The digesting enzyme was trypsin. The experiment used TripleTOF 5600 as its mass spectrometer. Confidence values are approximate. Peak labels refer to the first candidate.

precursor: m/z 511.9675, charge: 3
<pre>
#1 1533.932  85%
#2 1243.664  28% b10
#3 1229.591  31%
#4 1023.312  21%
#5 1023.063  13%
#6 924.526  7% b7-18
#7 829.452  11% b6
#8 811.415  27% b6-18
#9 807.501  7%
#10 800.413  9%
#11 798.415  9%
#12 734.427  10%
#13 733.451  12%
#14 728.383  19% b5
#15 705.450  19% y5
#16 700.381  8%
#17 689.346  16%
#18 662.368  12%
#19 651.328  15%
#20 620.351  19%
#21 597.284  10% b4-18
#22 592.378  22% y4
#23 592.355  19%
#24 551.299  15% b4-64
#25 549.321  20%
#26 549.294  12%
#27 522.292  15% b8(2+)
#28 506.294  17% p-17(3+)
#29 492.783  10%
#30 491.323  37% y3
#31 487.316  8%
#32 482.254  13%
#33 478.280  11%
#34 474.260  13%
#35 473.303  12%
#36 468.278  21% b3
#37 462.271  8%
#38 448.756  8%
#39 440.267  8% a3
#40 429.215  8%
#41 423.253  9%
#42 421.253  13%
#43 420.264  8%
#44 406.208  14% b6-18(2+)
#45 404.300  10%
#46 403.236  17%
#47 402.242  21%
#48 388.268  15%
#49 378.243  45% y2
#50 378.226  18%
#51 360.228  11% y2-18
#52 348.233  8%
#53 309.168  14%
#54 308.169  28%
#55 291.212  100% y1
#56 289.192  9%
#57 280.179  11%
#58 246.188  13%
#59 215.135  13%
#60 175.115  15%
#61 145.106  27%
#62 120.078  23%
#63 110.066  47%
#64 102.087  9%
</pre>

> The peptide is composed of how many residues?
A total of 11 residues.

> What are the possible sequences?
[iTRAQ4plex]-HVSM[Oxidation]ITITLSK[iTRAQ4plex] (confidence 99%)

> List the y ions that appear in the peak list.
y1, y2, y3, y4 and y5.

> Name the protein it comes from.
(thale cress) hypothetical protein (AT9943_LOCUS1748, A0A7G2DUN1), residues 52 to 62 (other genes whose proteins hold it: 8).

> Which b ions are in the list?
b3, b5, b6, b8 and b10.